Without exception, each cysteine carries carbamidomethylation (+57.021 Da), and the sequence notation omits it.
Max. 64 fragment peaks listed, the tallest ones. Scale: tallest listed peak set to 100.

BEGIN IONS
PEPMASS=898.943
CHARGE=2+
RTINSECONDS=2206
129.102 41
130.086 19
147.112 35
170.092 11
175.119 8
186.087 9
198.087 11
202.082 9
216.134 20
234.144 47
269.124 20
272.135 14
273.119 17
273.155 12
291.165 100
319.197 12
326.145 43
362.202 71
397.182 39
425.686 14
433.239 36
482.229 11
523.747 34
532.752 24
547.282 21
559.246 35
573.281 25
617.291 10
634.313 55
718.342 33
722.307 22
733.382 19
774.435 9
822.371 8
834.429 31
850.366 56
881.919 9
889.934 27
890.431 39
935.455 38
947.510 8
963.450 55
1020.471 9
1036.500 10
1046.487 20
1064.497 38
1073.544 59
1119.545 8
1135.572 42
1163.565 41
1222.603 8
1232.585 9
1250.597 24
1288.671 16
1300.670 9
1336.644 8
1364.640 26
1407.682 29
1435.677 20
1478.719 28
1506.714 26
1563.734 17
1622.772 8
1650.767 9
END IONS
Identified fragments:
y1-H2O	129.10
y1-NH3	130.09
y1	147.11
internal NA	186.09
internal SN	202.08
y2-H2O	216.13
y2	234.14
b2	272.14
internal SNA	273.12
y3-H2O	273.16
y3	291.17
y4	362.20
y5	433.24
b8 2+	482.23
b9-H2O 2+	523.75
b9 2+	532.75
y6	547.28
b5	559.25
b10-H2O 2+	573.28
y7-NH3	617.29
y7	634.31
b13 2+	718.34
b6	722.31
y8	733.38
a7	822.37
y9	834.43
b7	850.37
p-H2O 2+	889.93
p-NH3 2+	890.43
a8	935.46
y10	947.51
b8	963.45
a9	1036.50
b9-H2O	1046.49
b9	1064.50
a10	1135.57
b10	1163.57
a11	1222.60
b11-H2O	1232.59
b11	1250.60
a12	1336.64
b12	1364.64
y14-NH3	1407.68
b13	1435.68
a14	1478.72
b14	1506.71
b15	1563.73
y16-H2O	1622.77
b16	1650.77
ID: RDTGEYQITVSNAAGSK - near certain
Modifications: none
Elemental formula: C74H121N23O29
Bond coverage: 13 of 16
Measured neutral mass: 1795.871 Da

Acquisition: Sampled organism(s): Homo sapiens. Sample conditions: clinical group: histologically normal; time: adult; material: heart; extract: SDS-PAGE gel protein fractionation; method: gel fractionation, LTQ Orbitrap Elite; fraction: 04. Proteins were digested with trypsin. MS2 fragmentation method: HCD.